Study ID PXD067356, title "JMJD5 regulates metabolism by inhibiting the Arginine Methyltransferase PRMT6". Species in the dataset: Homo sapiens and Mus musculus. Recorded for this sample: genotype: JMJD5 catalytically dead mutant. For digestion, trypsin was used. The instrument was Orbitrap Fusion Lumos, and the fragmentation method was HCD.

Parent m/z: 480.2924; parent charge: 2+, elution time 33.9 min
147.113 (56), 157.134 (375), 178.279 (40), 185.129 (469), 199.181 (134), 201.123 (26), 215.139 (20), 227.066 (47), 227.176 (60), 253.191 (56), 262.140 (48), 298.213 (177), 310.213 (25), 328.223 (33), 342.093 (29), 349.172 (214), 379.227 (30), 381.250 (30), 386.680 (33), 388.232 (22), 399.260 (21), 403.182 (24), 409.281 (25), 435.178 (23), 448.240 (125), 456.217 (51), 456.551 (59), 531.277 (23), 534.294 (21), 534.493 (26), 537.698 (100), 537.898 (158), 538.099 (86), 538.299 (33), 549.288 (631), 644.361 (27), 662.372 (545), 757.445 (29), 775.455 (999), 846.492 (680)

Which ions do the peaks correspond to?
ion	m/z
y1	147.113
y2	262.140
y3	349.172
y4	448.240
y5	549.288
y6	662.372
y7	775.455
y7(2+)	388.232
y8	846.492
b2	185.129
b3	298.213
y5-H2O	531.277
y6-H2O	644.361
y7-H2O	757.445
y7-H2O(2+)	379.227
a2	157.134
internal LI-CO	199.181
internal TV	201.123
internal IT	215.139
internal LI	227.176
internal LIT-H2O	310.213
internal LIT	328.223
internal ALIT	399.260
internal TVSD	403.182

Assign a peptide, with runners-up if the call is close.
IALITVSDK [99%]

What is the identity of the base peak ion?
m/z 775.455 is labelled y7, which refers to the last 7 residues (LITVSDK), charge 1+.

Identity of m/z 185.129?
You are looking at b2 at m/z 185.129, which corresponds to the first 2 residues (IA), charge 1+.